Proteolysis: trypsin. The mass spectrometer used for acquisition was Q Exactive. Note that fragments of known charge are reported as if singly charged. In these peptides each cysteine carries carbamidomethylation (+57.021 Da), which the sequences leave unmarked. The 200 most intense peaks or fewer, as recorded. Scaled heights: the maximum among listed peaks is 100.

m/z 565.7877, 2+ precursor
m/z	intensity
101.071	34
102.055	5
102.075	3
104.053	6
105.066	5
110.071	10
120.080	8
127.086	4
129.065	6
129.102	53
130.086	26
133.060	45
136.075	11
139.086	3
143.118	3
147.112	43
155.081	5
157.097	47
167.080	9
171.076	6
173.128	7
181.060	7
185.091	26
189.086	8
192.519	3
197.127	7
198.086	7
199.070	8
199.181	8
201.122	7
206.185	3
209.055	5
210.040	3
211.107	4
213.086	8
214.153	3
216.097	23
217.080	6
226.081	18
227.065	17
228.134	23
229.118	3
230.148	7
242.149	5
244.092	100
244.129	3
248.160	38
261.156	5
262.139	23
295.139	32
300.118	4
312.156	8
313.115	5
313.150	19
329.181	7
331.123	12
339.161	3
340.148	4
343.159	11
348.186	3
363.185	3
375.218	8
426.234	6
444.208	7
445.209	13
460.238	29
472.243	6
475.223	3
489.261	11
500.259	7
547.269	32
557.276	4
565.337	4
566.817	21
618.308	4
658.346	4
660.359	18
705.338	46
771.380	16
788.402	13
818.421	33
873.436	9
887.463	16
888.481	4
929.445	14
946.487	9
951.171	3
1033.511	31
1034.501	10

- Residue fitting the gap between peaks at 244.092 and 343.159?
  A residue mass of 99.068, that of valine (V), matches the observed gap of 99.067.

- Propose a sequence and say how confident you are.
  #1 DQVQISPDTK - near certain, 99%

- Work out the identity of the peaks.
  b2+ (244.092) | y1-H2O+ (129.102) | y1+ (147.112) | y2+ (248.160) | imm(Q) (101.071) | y5+ (547.269) | y4+ (460.238) | y1-NH3+ (130.086) | a2+ (216.097) | b2-H2O+ (226.081) | y6+ (660.359) | b2-NH3+ (227.065) | y7-NH3+ (771.380) | b3+ (343.159) | QIS internal (329.181) | y2-H2O+ (230.148) | QISP internal (426.234) | precursor-NH3++ (557.276) | SPD internal (300.118) | y3+ (363.185) | imm(Q) M+1 (102.075)